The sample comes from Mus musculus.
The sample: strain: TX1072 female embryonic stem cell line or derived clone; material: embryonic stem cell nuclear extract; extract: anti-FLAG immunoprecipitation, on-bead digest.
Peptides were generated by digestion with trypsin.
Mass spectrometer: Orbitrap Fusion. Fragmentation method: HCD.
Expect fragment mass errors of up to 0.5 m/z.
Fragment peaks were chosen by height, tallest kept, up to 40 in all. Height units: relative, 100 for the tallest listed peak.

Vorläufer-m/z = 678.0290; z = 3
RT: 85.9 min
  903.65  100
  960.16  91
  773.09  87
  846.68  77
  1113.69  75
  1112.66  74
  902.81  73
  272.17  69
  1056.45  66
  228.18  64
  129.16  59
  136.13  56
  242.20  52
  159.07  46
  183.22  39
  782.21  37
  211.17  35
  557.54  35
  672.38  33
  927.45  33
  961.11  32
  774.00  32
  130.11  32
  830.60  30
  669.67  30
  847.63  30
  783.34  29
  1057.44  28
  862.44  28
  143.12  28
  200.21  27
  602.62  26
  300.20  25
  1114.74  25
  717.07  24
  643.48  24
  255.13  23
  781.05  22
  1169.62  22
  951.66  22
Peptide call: INLFMQFRDHLEEVLK
Probability correct: 90%
Mods: none | Calculated monoisotopic mass: 2031.0612 Da | Mass error: +2.0 ppm | Protein match: Inositol 1,4,5-trisphosphate-gated calcium channel ITPR3 (Itpr3, P70227) | Protein positions: 221-236 | Species: Mus musculus | Precursor neutral mass: 2031.065 Da | Order not shown by the fragments: F4-K16
Identified fragments:
m/z 129.16: y1-H2O
m/z 200.21: a2
m/z 228.18: b2
m/z 242.20: y2-H2O
m/z 602.62: y14+++
m/z 672.38: parent-H2O+++
m/z 773.09: y12++ or b12++
m/z 846.68: y13++
m/z 902.81: y14++
m/z 960.16: y15++